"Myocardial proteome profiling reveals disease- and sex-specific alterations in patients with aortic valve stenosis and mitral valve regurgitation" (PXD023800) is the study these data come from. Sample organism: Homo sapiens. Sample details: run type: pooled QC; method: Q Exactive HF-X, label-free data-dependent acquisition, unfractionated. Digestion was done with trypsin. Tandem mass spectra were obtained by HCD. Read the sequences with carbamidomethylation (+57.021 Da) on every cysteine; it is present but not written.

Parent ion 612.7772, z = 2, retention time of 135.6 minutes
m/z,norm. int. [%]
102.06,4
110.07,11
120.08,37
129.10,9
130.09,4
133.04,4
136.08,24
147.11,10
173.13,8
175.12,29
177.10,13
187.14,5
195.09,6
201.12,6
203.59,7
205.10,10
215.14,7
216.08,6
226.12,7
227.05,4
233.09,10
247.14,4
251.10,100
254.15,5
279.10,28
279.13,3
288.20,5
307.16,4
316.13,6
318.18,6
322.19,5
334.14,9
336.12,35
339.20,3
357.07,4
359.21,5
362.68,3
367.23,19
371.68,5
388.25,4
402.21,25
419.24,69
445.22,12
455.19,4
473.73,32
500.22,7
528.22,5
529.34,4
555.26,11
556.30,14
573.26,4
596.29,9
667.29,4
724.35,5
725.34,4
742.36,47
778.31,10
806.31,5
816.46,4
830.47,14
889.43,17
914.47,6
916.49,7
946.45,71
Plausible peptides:
1. DYGFEGHPFR - almost certain, 99%
Mods: none
Elemental formula: C57H73N15O16
Calculated monoisotopic mass: 1223.5360 Da
Mass error: +3.2 ppm
Intensity explained: 75%
Bonds covered: 9 of 9
From protein: NADH dehydrogenase [ubiquinone] iron-sulfur protein 3, mitochondrial (NDUFS3, O75489)
Protein positions: 190-199
Organism: Homo sapiens
Cleavage: one end was not made by the enzyme
Residues the ladder does not order: none
What each peak is:
| m/z | ion |
|---|---|
| 175.12 | y1 |
| 322.19 | y2 |
| 419.24 | y3 |
| 556.30 | y4 |
| 307.16 | y5^2 |
| 742.36 | y6 |
| 371.68 | y6^2 |
| 889.43 | y7 |
| 445.22 | y7^2 |
| 946.45 | y8 |
| 473.73 | y8^2 |
| 555.26 | y9^2 |
| 279.10 | b2 |
| 336.12 | b3 |
| 806.31 | b7 |
| 402.21 | y3-NH3 |
| 596.29 | y5-NH3 |
| 724.35 | y6-H2O |
| 725.34 | y6-NH3 |
| 362.68 | y6-H2O^2 |
| 251.10 | a2 |
| 177.10 | int. GF-CO |
| 195.09 | int. GH |
| 205.10 | int. GF |
| 334.14 | int. GFE |
| 102.06 | Imm-E |
| 110.07 | Imm-H |
| 120.08 | Imm-F |
| 136.08 | Imm-Y |